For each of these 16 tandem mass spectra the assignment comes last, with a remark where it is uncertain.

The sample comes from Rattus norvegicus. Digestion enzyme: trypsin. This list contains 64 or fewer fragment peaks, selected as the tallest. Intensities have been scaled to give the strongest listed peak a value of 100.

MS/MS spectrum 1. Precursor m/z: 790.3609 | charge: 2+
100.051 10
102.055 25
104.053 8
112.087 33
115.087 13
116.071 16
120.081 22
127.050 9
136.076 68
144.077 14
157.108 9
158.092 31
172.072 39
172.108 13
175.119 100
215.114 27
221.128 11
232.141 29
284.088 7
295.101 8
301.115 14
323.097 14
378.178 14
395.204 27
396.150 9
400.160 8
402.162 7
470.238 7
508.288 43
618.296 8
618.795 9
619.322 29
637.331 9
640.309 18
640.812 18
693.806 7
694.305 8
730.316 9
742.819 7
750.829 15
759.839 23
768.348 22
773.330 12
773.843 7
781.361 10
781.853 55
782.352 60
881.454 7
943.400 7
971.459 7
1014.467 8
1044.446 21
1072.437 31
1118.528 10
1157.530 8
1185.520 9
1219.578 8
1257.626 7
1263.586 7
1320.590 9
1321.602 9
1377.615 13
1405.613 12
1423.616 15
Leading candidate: NGETFQLMELYGR with a sodium ion in place of a proton (+21.982 Da); the site is not settled (probable)
Peak labels:
102.055 Imm-E
104.053 Imm-M
112.087 Imm-R-17
120.081 Imm-F
136.076 Imm-Y
144.077 a2
157.108 y1-18
158.092 y1-17
172.072 b2
175.119 y1
215.114 y2-17
232.141 y2
295.101 a3
323.097 b3
378.178 y3-17
395.204 y3
508.288 y4
619.322 y5-18
637.331 y5
781.361 parent-18^2
781.853 parent-17^2
782.352 parent-17^2 13C
881.454 y7
943.400 b8
1044.446 a9
1072.437 b9
1157.530 a10
1185.520 b10
1257.626 y10
1377.615 a12
1405.613 b12

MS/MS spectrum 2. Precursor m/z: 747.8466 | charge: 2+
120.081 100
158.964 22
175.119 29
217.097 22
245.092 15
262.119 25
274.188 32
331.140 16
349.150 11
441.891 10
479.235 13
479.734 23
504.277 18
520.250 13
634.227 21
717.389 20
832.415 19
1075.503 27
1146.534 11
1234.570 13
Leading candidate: FNSANEDNVTQ[Deamidated]VR (probable)
Modified residues: deamidation on Q11; Calculated mass: 1493.6747 Da; Protein's organism: Rattus norvegicus
Peak labels:
120.081 Imm-F
175.119 y1
245.092 b2-17
262.119 b2
274.188 y2
331.140 b3-18
349.150 b3
504.277 y4
717.389 y6
832.415 y7
1075.503 y9
1146.534 y10

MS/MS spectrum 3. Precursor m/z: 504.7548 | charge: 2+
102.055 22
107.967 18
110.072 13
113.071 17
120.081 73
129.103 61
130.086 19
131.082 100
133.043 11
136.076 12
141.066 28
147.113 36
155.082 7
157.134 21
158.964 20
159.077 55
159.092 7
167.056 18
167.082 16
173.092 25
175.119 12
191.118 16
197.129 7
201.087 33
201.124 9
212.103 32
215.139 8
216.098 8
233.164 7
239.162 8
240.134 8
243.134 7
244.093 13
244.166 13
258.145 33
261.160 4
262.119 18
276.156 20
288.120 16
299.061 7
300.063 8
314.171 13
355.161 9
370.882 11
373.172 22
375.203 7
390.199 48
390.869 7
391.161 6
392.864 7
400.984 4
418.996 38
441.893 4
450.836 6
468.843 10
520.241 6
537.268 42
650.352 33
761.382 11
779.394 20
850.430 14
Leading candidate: ASAELFNQ[Deamidated]K (confident)
Modified residues: deamidation on Q8; Calculated mass: 1007.4924 Da; Protein's organism: Rattus norvegicus
Peak labels:
102.055 Imm-E
120.081 Imm-F
129.103 y1-18
130.086 y1-17
131.082 a2
141.066 b2-18
147.113 y1
159.077 b2
173.092 int AE-28
201.087 int AE
212.103 b3-18
215.139 int EL-28
216.098 int NQ[Deamidated]-28
233.164 int LF-28
243.134 int EL
244.093 int NQ[Deamidated]
258.145 y2-18
261.160 int LF
262.119 int FN
276.156 y2
288.120 int SAE
314.171 int AEL
373.172 y3-17
375.203 int LFN
390.199 y3
391.161 int FNQ[Deamidated]
520.241 y4-17
537.268 y4
650.352 y5
761.382 y6-18
779.394 y6
850.430 y7

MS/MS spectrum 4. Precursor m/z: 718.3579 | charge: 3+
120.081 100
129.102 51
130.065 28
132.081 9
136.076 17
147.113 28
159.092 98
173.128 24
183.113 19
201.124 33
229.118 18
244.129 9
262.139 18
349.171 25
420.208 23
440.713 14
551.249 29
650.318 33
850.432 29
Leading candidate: LDVDKLNGDWFSIVMASDK (probable)
Modified residues: none; Calculated mass: 2152.0511 Da; Peptide ends: one end was not made by the enzyme
Peak labels:
120.081 Imm-F
129.102 y1-18
147.113 y1
159.092 Imm-W
201.124 a2
229.118 b2
244.129 y2-18
262.139 y2
349.171 y3
420.208 y4
551.249 y5
650.318 y6
850.432 y8

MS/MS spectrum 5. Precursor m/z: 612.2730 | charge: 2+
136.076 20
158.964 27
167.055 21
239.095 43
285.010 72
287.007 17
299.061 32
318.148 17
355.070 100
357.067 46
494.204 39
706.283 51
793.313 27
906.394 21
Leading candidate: no reliable match

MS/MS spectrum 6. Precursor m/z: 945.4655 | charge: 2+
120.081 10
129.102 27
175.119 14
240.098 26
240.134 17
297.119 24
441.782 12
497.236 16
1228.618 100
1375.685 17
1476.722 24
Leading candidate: EQGVTFPSGEAQ[Deamidated]EQLIR (possible); EQGVTFPSGEAQEQ[Deamidated]LIR (possible)
The site of the modification is ambiguous.
Protein's organism: Rattus norvegicus
Peak labels (first sequence):
120.081 Imm-F
175.119 y1
240.098 b2-18
297.119 b3-18
497.236 b5-18
1228.618 y11
1375.685 y12
1476.722 y13

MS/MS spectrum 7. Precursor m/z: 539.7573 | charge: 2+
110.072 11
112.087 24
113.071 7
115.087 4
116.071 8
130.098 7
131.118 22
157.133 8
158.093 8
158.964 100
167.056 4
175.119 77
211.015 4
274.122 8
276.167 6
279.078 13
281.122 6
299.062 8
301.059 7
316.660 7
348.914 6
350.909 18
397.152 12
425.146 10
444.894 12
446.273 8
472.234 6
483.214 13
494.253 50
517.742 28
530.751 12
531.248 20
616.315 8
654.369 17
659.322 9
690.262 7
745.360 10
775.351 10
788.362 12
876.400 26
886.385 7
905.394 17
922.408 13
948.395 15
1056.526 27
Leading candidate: LC[Carbamidomethyl]EAHGITR, carrying a sodium ion in place of a proton (+21.982 Da) at an undetermined site (probable)
Peak labels:
110.072 Imm-H
112.087 Imm-R-17
158.093 y1-17
175.119 y1
274.122 b2
276.167 y2
397.152 a3
425.146 b3
446.273 y4
483.214 y8^2
530.751 parent-18^2
531.248 parent-17^2
654.369 y6
690.262 b6
788.362 y7-17
886.385 b8-18
948.395 y8-17

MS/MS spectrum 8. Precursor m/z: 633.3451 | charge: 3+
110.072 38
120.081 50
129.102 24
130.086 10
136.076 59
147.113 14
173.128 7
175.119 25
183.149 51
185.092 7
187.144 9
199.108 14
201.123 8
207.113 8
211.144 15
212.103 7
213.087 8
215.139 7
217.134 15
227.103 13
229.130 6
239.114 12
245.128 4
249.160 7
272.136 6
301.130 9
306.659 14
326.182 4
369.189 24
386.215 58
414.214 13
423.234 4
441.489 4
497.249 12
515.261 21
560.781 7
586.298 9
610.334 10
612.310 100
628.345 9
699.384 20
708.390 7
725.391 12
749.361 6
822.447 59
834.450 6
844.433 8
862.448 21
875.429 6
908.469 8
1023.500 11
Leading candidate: IYHTIAYLTPLPQ[Deamidated]PNR (probable)
Modified residues: deamidation on Q13; Calculated mass: 1897.0098 Da; Protein's organism: Rattus norvegicus
Peak labels:
110.072 Imm-H
136.076 Imm-Y
175.119 y1
183.149 int PL-28
187.144 int TI-28
199.108 int TP
211.144 int PL
212.103 int PN
215.139 int TI
227.103 int PQ[Deamidated]
239.114 int HT
249.160 a2
272.136 y2-17
301.130 int YH
306.659 y5^2
369.189 y3-17
386.215 y3
414.214 b3
423.234 int HTIA
497.249 b4-18
515.261 b4
610.334 b5-18
612.310 y5
628.345 b5
699.384 b6
725.391 y6
822.447 y7
834.450 a7
844.433 b7-18
862.448 b7

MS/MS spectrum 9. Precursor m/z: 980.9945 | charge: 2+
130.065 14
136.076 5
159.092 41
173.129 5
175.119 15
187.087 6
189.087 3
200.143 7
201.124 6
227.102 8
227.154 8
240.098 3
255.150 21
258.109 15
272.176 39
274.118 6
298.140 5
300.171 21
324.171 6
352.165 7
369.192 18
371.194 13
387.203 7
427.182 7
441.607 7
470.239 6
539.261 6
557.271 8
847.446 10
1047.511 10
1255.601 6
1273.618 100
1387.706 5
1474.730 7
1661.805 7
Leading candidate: WLSTSIPEAQ[Deamidated]WQSSLAR (probable)
Modified residues: deamidation on Q10; Calculated mass: 1959.9690 Da; Protein's organism: Rattus norvegicus
Peak labels:
159.092 Imm-W
173.129 int LS-28
175.119 y1
189.087 int ST
201.124 int LS
227.102 int PE
272.176 a2
298.140 int PEA
300.171 b2
369.192 b3-18
387.203 b3
427.182 int PEAQ[Deamidated]
470.239 b4-18
557.271 b5-18
847.446 y7
1047.511 y9
1255.601 y11-18
1273.618 y11
1661.805 y15

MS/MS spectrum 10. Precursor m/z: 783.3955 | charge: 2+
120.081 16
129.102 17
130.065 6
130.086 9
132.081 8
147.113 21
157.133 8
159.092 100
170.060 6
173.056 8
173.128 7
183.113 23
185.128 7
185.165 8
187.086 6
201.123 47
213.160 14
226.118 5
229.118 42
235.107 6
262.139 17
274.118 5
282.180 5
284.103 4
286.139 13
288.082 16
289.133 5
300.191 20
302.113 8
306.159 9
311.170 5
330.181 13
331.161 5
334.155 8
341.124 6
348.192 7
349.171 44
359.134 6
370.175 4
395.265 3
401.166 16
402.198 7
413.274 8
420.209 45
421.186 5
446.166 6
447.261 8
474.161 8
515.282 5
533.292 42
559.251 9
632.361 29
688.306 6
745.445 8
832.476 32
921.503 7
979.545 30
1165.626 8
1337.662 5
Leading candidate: LN[Deamidated]GDWFSIVLASDK (confident)
Modified residues: deamidation on N2; Calculated mass: 1564.7773 Da; Protein's organism: Rattus norvegicus
Peak labels:
120.081 Imm-F
129.102 y1-18
130.086 y1-17
147.113 y1
157.133 int LA-28
159.092 Imm-W
173.056 int N[Deamidated]G
185.128 int LA
185.165 int IV-28
201.123 a2
213.160 int IV
229.118 b2
235.107 int FS
262.139 y2
274.118 int DW-28
282.180 int SIV-18
286.139 b3
288.082 int N[Deamidated]GD
300.191 int SIV
302.113 int DW
306.159 int WF-28
330.181 int FSI-18
331.161 y3-18
334.155 int WF
348.192 int FSI
349.171 y3
359.134 int GDW
401.166 b4
402.198 y4-18
413.274 int SIVL
420.209 y4
421.186 int WFS
447.261 int FSIV
474.161 int N[Deamidated]GDW
515.282 y5-18
533.292 y5
632.361 y6
745.445 y7
832.476 y8
979.545 y9
1165.626 y10
1337.662 y12

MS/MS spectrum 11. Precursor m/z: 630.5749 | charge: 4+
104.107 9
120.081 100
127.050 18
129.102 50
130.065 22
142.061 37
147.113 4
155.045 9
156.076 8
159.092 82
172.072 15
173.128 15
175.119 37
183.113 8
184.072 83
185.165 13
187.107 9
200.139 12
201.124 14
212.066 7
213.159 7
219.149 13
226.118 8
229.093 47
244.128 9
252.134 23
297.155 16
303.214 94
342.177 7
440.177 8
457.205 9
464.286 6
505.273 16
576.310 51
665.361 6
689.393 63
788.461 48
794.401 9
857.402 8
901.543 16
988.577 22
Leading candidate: [Carbamidomethyl]-GNLDVDKLNGDWFSIVLASDKR (likely)
Peak labels:
120.081 Imm-F
159.092 Imm-W
172.072 int NG
173.128 int SI-28
175.119 y1
183.113 int SI-18
185.165 int IV-28
201.124 int SI
212.066 b2-17
213.159 int IV
229.093 b2
244.128 int DK
303.214 y2
342.177 b3
440.177 b4-17
457.205 b4
505.273 y4
576.310 y5
689.393 y6
788.461 y7
901.543 y8
988.577 y9

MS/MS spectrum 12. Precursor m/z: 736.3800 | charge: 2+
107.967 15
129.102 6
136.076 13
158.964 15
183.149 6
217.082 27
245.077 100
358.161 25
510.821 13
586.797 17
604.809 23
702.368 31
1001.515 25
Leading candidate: DELILEGNDIELV (possible); DEIILEGNDIELV (possible)
The I/L forms fit the peaks equally well.
Peak labels (first sequence):
217.082 a2
245.077 b2
358.161 b3
702.368 y6
1001.515 y9

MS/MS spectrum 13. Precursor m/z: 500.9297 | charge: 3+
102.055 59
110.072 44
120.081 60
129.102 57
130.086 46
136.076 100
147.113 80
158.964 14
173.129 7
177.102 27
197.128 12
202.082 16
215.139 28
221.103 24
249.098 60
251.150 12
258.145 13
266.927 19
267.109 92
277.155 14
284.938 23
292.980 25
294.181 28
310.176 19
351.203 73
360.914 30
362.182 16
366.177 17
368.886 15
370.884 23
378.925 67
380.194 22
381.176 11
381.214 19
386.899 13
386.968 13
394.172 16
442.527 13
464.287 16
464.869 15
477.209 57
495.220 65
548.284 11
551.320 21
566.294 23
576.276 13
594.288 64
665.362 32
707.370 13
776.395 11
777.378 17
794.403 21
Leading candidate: EHIDVLENSLGFK (confident)
Modified residues: none; Calculated mass: 1499.7620 Da; Protein's organism: Rattus norvegicus; Peptide ends: one end was not made by the enzyme
Peak labels:
102.055 a1
110.072 Imm-H
120.081 Imm-F
129.102 y1-18
130.086 y1-17
147.113 y1
202.082 int NS
249.098 b2-18
251.150 int HI
258.145 int SLG
267.109 b2
277.155 y2-17
294.181 y2
351.203 y3
362.182 b3-18
366.177 int HID
380.194 b3
464.287 y4
477.209 b4-18
495.220 b4
551.320 y5
566.294 a5
576.276 b5-18
594.288 b5
665.362 y6
707.370 b6
776.395 y7-18
777.378 y7-17
794.403 y7

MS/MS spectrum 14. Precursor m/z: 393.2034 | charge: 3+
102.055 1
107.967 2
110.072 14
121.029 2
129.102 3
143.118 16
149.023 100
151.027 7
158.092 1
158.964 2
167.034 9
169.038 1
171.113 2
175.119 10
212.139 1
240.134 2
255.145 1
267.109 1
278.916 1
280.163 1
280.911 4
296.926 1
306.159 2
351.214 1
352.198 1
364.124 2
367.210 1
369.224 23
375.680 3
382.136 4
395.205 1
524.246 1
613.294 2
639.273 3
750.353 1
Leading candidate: AVSGLHEDPPR (confident)
Modified residues: none; Calculated mass: 1176.5887 Da; Protein's organism: Rattus norvegicus; Peptide ends: one end was not made by the enzyme
Peak labels:
102.055 Imm-E
110.072 Imm-H
143.118 a2
158.092 y1-17
171.113 b2
175.119 y1
240.134 b3-18
255.145 y2-17
351.214 y3-18
352.198 y3-17
364.124 int HED-18
369.224 y3
375.680 y6^2
382.136 int HED
395.205 int SGLH
613.294 y5
750.353 y6

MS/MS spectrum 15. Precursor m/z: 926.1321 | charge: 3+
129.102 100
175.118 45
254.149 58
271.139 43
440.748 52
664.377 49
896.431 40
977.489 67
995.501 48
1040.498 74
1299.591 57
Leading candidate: [Carbamidomethyl]-VPPETIDSVIVGNVMQSSSDAAYLAR (unlikely)
Peak labels:
129.102 a1
175.118 y1
254.149 b2
271.139 int VGN
664.377 y6
896.431 b8
977.489 b9-18
995.501 b9
1040.498 y10
1299.591 y12

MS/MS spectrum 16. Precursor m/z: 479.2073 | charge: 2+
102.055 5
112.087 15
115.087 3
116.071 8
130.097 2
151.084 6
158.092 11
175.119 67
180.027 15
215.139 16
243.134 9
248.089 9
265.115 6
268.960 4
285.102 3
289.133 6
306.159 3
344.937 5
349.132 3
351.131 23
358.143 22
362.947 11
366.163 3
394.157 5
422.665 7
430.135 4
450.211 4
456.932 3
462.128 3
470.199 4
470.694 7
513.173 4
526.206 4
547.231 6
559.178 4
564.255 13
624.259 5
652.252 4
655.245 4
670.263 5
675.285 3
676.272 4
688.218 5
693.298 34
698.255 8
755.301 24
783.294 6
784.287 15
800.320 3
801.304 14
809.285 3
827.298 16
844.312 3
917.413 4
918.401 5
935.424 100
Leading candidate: IEENGSMR with a sodium ion in place of a proton (+21.982 Da); the site is not settled (probable)
Peak labels:
102.055 Imm-E
112.087 Imm-R-17
158.092 y1-17
175.119 y1
265.115 b2
289.133 y2-17
306.159 y2
366.163 a3
394.157 b3
422.665 y7^2
450.211 y4
470.199 parent-18^2
470.694 parent-17^2
547.231 y5-17
564.255 y5
624.259 a6
652.252 b6
675.285 y6-18
676.272 y6-17
693.298 y6
755.301 a7
783.294 b7
827.298 y7-17